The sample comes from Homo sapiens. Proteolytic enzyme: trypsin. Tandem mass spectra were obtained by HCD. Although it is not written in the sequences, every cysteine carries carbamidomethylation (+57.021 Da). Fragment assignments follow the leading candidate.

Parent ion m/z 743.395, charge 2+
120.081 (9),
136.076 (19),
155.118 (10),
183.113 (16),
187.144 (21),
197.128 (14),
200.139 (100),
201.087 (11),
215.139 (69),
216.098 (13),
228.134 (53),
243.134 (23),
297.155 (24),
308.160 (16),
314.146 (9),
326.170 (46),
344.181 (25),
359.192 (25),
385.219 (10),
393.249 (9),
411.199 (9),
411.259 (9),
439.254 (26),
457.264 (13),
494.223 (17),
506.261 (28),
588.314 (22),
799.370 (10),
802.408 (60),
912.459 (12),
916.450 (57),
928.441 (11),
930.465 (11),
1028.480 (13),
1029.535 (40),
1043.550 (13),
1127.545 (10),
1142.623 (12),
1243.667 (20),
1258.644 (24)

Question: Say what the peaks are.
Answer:
* 359.192 = y3
* 506.261 = y4
* 802.408 = y7
* 916.450 = y8
* 1029.535 = y9
* 1142.623 = y10
* 1243.667 = y11
* 243.134 = b2
* 344.181 = b3
* 457.264 = b4
* 326.170 = b3-H2O
* 439.254 = b4-H2O
* 215.139 = a2
* 200.139 = internal IN-CO
* 228.134 = internal IN
* 297.155 = internal PAQ
* 411.199 = internal NPAQ
* 120.081 = immonium F

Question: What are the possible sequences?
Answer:
1. EITIINPAQFPDK 90%

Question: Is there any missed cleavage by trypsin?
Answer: No, none.

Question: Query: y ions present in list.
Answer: y3, y4, y7, y8, y9, y10 and y11.

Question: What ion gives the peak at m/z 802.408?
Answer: It is y7 at m/z 802.408: the last 7 residues (PAQFPDK), charge 1+.

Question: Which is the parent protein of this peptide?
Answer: Translation factor GUF1, mitochondrial (GUF1, Q8N442), residues 451 to 463.